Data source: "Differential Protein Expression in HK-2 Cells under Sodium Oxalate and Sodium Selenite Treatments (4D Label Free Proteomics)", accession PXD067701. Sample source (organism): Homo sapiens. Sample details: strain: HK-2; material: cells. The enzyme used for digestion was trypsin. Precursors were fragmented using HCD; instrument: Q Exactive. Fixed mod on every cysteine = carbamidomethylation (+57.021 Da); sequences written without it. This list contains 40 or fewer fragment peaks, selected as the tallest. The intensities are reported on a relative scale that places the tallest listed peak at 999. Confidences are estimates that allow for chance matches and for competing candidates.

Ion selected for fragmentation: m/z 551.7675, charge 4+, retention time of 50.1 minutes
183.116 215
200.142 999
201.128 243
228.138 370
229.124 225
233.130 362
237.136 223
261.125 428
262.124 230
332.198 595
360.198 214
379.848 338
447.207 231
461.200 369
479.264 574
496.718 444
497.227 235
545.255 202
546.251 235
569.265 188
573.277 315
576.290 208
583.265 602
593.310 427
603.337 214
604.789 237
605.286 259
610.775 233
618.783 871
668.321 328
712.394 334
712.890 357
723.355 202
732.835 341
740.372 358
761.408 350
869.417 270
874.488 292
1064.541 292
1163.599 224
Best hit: FPHVLCHNCAVEFNFGQK - fairly high
Chemical formula: C99H142N28O26S2
Precursor mass error: +14.4 ppm
Share of listed intensity explained: 37%
Bond coverage: 7 of 17
Protein match: Heterogeneous nuclear ribonucleoprotein U (HNRNPU, Q00839)
Taxon: Homo sapiens
Specificity: one end was not made by the enzyme
Order not shown by the fragments: F1-C9, G16-K18
Identified fragments:
332.198 → y3
479.264 → y4
593.310 → y5
740.372 → y6
869.417 → y7
583.265 → b9++
618.783 → b10++
668.321 → b11++
732.835 → b12++
576.290 → y5-NH3
723.355 → y6-NH3
447.207 → internal-NFGQ